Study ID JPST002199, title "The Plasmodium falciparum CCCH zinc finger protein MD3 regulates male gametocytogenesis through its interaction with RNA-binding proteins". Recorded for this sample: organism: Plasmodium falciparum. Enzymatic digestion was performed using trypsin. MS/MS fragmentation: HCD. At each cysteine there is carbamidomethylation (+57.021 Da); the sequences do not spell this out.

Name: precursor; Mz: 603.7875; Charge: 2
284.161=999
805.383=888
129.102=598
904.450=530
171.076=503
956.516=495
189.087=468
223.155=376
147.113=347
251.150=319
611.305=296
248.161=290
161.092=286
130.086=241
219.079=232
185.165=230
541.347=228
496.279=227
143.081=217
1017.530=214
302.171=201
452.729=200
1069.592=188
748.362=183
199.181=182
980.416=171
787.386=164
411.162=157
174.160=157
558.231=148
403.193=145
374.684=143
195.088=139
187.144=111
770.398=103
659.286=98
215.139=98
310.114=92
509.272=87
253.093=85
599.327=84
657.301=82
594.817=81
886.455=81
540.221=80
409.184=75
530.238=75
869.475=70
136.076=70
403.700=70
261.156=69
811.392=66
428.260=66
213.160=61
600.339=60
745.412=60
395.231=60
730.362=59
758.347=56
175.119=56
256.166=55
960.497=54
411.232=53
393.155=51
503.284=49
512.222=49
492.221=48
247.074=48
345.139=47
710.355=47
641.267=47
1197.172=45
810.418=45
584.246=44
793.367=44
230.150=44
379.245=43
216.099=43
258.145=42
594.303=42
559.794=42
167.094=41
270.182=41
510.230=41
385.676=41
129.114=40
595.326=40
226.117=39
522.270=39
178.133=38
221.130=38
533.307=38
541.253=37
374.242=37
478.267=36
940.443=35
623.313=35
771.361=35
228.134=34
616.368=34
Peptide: DMSQELELNK
P(correct): 90%
Chemical formula: C49H83N13O20S | Calculated monoisotopic mass: 1205.5598 Da | Error: +0.5 ppm | Cleavages seen: 7 of 9
Labelled peaks: 129.102 y_1-18; 147.113 y_1; 130.086 y_1-17; 219.079 a_2; 261.156 y_2; 745.412 y_6; 960.497 y_8; 503.284 y_4; 247.074 b_2; 374.242 y_3; 616.368 y_5
Another precursor seems to contribute: STLVGHDTFTK, 2+, precursor 603.31. Ions: 189.087 b_2; 248.161 y_2; 302.171 b_3; 395.231 y_3; 496.279 y_4; 611.305 y_5; 748.362 y_6; 805.383 y_7; 811.392 b_8; 904.450 y_8